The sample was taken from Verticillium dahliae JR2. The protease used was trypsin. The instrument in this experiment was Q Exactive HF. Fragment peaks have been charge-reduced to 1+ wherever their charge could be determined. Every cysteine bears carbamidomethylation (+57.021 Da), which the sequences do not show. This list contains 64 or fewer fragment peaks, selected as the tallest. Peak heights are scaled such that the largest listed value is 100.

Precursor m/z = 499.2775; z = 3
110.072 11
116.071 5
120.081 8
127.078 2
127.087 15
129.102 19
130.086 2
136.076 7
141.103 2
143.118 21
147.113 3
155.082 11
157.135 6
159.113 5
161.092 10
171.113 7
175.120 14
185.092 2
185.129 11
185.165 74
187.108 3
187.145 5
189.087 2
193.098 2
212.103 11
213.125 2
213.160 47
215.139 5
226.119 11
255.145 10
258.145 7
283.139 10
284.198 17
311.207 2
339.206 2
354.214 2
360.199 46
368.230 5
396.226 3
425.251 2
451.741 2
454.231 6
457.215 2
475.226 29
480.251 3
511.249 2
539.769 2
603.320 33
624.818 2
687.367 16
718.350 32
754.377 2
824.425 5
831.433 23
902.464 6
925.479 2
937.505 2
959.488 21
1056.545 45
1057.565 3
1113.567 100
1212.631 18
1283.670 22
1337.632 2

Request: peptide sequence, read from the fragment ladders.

Precursor m/z 499.2775, charge 3+, neutral mass 1494.811 Da.

y ladder, read from the C-terminal end, beginning with water plus a proton (19.018):
y1 175.120: +156.102 = R
y3 360.199: +185.079 = a gap (could be A + N, or G + Q, in either order)
y4 475.226: +115.027 = a mass that would fit D
y5 603.320: +128.094 = K
y6 718.350: +115.030 = D
y7 831.433: +113.083 = L/I
y8 902.464: +71.031 = A
y9 959.488: +57.024 = G
y10 1056.545: +97.057 = P
y11 1113.567: +57.022 = G
y12 1212.631: +99.064 = V
y13 1283.670: +71.039 = A
Mass difference, last y ion to MH+: 212.15 = a gap (could be L/I + V, in either order)

b series read N-terminus first; origin at a proton (1.007):
b2 213.160: +212.153 = a gap (could be L/I + V, in either order)
b3 284.198: +71.038 = A

Together the steps give <gap 212.153>AVGPGALDK<gap 115.027><gap 185.079>R, with each open stretch written as its mass. Read L as L or I.

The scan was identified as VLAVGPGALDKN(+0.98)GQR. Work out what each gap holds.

212.153 = VL (calculated 212.152)
115.027 = N(+0.98) (calculated 115.027)
185.079 = GQ (calculated 185.080)
Whole peptide: calculated 1494.815 Da, measured 1494.811.

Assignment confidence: near certain
Assignments:
int. GP-CO	127.087
int. AV-CO	143.118
int. GP	155.082
int. LA-CO	157.135
int. AV	171.113
y1	175.120
int. LA	185.129
a2	185.165
int. GPG	212.103
b2	213.160
int. PGA	226.119
int. GPGA	283.139
b3	284.198
int. PGAL	339.206
y3	360.199
y8++	451.741
int. PGALD	454.231
y4-H2O	457.215
y4	475.226
y9++	480.251
y5	603.320
y6	718.350
y7	831.433
y8	902.464
y9	959.488
y10	1056.545
y11	1113.567
y12	1212.631
y13	1283.670